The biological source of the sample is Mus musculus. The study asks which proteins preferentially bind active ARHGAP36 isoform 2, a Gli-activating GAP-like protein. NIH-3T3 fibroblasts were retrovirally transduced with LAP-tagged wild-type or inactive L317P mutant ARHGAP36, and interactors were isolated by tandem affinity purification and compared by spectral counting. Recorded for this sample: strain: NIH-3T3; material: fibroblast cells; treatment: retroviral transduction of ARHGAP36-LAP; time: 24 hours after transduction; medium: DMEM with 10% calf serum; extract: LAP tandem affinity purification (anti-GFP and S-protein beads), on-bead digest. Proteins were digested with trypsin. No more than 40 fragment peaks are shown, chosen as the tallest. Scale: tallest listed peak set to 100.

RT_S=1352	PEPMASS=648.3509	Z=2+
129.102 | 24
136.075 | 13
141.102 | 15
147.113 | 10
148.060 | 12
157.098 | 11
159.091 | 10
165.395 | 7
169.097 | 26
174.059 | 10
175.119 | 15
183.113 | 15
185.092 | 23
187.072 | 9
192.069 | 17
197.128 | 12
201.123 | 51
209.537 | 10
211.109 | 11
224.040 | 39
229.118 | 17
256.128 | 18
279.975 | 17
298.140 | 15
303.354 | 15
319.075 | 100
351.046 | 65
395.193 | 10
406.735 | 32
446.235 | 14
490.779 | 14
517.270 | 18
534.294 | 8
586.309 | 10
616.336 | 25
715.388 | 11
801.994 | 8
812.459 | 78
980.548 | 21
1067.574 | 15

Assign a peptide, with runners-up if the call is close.
EVSPAPVVAGQNK
Chance of being right: 0.99

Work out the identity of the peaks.
129.102 (y1-H2O), 147.113 (y1), 201.123 (a2), 211.109 (b2-H2O), 229.118 (b2), 256.128 (internal-SPA), 298.140 (b3-H2O), 395.193 (b4-H2O), 406.735 (y8 2+), 446.235 (y4), 490.779 (y10 2+), 517.270 (y5), 534.294 (y11 2+), 616.336 (y6), 812.459 (y8), 980.548 (y10), 1067.574 (y11)

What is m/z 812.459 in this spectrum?
m/z 812.459 is assigned as y8, that is, the last 8 residues (PVVAGQNK), charge 1+.

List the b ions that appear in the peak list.
b2.

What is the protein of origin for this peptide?
Signal-induced proliferation-associated 1-like protein 3 (Sipa1l3, G3X9J0), residues 1356 to 1368.

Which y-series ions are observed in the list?
y1, y4, y5, y6, y8, y10 and y11.